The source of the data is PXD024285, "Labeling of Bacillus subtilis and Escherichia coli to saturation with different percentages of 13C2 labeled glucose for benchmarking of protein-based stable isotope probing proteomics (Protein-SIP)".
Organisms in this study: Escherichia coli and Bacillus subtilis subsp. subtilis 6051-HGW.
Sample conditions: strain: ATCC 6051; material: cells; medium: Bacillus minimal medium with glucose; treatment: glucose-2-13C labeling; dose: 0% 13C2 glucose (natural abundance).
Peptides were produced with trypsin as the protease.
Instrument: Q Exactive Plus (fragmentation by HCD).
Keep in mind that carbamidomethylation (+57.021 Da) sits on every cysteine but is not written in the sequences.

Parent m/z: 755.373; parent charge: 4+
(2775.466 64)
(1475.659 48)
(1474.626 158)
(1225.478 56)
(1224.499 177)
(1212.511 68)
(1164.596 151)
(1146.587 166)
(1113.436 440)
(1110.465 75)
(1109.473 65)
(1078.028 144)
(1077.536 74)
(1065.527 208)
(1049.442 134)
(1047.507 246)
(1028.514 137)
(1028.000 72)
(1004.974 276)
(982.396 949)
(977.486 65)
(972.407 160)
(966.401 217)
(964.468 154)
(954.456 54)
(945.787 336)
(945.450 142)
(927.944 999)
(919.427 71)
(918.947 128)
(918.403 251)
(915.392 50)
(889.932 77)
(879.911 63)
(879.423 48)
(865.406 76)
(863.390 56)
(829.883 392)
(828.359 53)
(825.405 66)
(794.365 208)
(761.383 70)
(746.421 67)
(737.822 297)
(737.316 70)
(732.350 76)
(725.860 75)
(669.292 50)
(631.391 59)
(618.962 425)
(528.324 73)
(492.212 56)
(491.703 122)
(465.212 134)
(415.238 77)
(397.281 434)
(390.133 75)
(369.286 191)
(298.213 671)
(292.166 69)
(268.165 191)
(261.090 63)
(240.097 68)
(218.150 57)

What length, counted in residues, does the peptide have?
27 residues in total.

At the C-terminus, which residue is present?
Lysine, symbol K.

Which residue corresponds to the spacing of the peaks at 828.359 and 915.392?
The observed gap, 87.033, agrees with the residue mass of serine (S), 87.032.

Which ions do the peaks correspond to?
y2 218.150, y4 465.212, y7 828.359, y8 915.392, y9 972.407, y10 1109.473, y11 1224.499, y12 2+ 669.292, y13 1474.626, y13 2+ 737.822, y13 3+ 492.212, y14 2+ 794.365, y15 2+ 829.883, y16 2+ 879.423, y17 2+ 927.944, y17 3+ 618.962, y18 2+ 977.486, y19 2+ 1028.000, y20 2+ 1077.536, y21 3+ 761.383, y25 3+ 945.450, b6 737.316, b7 865.406, b8 964.468, b9 1065.527, b10 1164.596, y17-H2O 2+ 918.947, y17-NH3 2+ 919.427, b9-H2O 1047.507, b10-H2O 1146.587, int. ME 261.090, int. PVA 268.165, int. YK 292.166, int. MEE 390.133, int. PVAIHL 631.391, y25 3+ M+1 945.787, y20 2+ M+1 1078.028

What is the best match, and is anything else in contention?
#1 ALMEEYKVTVPVAIHLDHGSSFESCAK (confidence 99%)

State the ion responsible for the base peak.
The peak at m/z 927.944 comes from y17 2+, that is, the last 17 residues (PVAIHLDHGSSFESCAK), charge 2+.